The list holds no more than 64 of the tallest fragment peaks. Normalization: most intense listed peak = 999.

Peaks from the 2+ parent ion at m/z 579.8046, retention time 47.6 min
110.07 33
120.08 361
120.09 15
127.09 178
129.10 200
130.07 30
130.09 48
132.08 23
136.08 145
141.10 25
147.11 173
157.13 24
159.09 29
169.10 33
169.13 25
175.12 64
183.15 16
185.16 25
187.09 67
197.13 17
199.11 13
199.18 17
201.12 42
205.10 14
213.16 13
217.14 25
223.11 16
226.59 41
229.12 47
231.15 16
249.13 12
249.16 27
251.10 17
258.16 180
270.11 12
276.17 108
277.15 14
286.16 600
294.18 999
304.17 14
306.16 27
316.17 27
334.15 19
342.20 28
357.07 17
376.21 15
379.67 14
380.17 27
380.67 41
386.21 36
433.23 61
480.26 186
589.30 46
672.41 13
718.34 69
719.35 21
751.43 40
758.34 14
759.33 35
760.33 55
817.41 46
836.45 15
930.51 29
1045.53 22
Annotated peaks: 175.12 = y1, 201.12 = a2, 229.12 = b2, 342.20 = b3, 589.30 = y5, 718.34 = y6, 817.41 = y7, 930.51 = y8, 1045.53 = y9
Candidates, best first:
  LDLVEGLQ[Deamidated]DR: leaning, 80%
Measured neutral mass: 1157.595 Da

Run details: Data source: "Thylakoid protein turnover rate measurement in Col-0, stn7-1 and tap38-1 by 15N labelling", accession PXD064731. The sample analysed here came from Arabidopsis thaliana. Conditions of this sample: strain: Col-0; genotype: wild type; treatment: 15N metabolic labelling. Protein cleavage by trypsin. The measurements used Orbitrap Exploris 240 as the mass spectrometer and HCD for fragmentation.